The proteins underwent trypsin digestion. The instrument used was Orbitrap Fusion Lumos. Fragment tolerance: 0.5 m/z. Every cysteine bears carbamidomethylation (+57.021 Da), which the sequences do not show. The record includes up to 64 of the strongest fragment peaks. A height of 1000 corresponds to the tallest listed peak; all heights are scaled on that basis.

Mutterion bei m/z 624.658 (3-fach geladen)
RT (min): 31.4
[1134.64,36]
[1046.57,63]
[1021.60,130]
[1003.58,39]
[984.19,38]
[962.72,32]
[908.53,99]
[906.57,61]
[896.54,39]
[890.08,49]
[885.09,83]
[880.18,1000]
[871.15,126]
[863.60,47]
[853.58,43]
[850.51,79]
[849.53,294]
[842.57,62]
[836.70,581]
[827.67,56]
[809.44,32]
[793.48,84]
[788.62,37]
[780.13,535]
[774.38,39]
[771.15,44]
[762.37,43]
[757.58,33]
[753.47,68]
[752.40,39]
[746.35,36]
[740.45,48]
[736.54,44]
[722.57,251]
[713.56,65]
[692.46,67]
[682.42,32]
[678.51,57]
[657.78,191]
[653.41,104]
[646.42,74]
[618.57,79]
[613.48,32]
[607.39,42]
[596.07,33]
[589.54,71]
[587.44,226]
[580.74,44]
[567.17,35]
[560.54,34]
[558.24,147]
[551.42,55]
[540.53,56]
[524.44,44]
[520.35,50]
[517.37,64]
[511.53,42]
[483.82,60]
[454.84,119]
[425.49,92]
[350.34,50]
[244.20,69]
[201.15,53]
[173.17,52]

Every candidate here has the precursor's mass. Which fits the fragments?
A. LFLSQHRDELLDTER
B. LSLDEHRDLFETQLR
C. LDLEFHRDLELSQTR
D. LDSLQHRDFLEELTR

B
Ion matches (b and y): 5 for A, 19 for B, 3 for C and 8 for D.

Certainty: confident
Interpreted peaks: 173.17 a2, 201.15 b2, 483.82 b8++, 511.53 y8++, 517.37 y4, 540.53 b9++, 558.24 b5 or y13+++, 587.44 y14+++, 589.54 y9++, 646.42 y5, 657.78 y10++, 678.51 b11++, 722.57 y11++, 780.13 y12++, 793.48 y6, 836.70 y13++, 849.53 b14++, 871.15 y14-H2O++, 880.18 y14++, 906.57 y7, 1003.58 y8-H2O, 1021.60 y8